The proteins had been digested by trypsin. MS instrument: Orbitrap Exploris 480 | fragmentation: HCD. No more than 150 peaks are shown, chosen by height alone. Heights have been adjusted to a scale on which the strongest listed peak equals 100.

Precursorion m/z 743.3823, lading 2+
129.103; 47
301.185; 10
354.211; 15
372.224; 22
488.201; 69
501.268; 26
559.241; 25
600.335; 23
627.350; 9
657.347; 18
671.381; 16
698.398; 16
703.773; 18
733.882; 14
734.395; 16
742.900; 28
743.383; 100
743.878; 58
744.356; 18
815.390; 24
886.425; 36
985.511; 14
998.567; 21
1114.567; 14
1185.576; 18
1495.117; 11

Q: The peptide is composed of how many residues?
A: The peptide is 16 residues long.

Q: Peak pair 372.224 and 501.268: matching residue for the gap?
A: With a residue mass of 129.043, glutamate (E) matches the gap of 129.044.

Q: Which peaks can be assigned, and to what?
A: 488.201: y5; 559.241: y6; 815.390: y9; 886.425: y10; 985.511: y11; 1185.576: y13; 657.347: y14++; 301.185: b3; 372.224: b4; 501.268: b5; 600.335: b6; 671.381: b7; 998.567: b11; 354.211: b4-H2O; 743.383: p++; 743.878: p++ isotope

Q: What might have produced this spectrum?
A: {"TAKAEVAAGKAPGEEG": "confident"}

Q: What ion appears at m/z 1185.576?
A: The peak at m/z 1185.576 is the ion y13, which here means the last 13 residues (AEVAAGKAPGEEG), charge 1+.